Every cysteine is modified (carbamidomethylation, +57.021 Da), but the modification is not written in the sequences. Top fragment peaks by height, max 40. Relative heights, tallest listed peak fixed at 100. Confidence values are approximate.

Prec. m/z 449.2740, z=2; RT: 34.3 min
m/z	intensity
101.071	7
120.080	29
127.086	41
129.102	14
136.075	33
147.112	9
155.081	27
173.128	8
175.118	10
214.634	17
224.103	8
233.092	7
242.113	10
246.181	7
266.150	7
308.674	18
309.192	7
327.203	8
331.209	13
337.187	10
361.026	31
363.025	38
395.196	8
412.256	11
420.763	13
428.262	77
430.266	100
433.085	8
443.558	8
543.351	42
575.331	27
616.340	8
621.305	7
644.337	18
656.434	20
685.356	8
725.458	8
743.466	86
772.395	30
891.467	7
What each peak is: {"a2": 127.086, "y1-H2O": 129.102, "y1": 147.112, "b2": 155.081, "b3-H2O": 224.103, "b3": 242.113, "y2": 246.181, "b4-H2O": 337.187, "y4-H2O": 412.256, "y8++": 420.763, "y4": 430.266, "y5": 543.351, "y6": 656.434, "y7-H2O": 725.458, "y7": 743.466}
Call: GPSLIPSVK [very high, 99%]
Modifications: none
Theoretical neutral mass: 896.5331 Da
Precursor error: +0.4 ppm

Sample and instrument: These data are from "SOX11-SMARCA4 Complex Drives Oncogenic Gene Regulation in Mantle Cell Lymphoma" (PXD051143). The sample was taken from Homo sapiens. Sample details: strain: JVM2; material: nuclear protein extract; genotype: BioID2 only (control); treatment: doxycycline 0.1 ug/mL and biotin 50 uM; time: 24 h; extract: streptavidin pull-down of biotinylated proteins. Enzyme: trypsin. Data were collected with HCD fragmentation on Orbitrap Fusion Lumos.